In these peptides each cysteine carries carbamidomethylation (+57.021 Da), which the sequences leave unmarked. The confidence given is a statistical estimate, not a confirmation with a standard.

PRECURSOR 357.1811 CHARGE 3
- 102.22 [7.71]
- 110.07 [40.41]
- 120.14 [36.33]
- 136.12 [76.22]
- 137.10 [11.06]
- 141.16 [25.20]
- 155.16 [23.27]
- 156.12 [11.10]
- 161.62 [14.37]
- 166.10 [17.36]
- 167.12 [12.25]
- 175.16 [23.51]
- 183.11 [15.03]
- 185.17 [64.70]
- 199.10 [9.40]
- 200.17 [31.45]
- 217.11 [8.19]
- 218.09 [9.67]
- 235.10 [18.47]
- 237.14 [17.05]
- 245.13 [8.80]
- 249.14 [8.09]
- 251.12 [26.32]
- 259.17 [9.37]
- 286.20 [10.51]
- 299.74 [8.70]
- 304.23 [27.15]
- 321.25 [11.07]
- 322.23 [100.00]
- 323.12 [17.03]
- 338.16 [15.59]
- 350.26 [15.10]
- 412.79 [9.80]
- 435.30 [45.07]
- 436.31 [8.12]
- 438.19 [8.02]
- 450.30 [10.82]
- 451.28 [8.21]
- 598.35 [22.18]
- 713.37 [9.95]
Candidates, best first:
1. NIEDYIHR(+10), 98%
PTMs: a heavy SILAC label on R8; Monoisotopic mass: 1068.5228 Da; Share of listed intensity explained: 53%; Neutral mass: 1068.521 Da; Residues whose order the peaks leave open: N1-E3
Peak labels: 110.07: Imm-H, 136.12: Imm-Y, 161.62: y2^2, 185.17: y1, 200.17: a2, 299.74: y4^2, 304.23: y2-H2O, 322.23: y2, 435.30: y3, 436.31: y3 13C, 598.35: y4, 713.37: y5

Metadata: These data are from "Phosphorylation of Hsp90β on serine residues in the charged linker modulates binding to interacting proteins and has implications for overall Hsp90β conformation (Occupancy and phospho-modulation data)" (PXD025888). The specimen is from Homo sapiens. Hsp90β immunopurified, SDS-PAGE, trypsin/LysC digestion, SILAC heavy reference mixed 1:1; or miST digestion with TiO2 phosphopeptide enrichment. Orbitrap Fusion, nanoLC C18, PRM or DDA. Instrument | Orbitrap Fusion. MS2 resolution: low (0.5 m/z tolerance).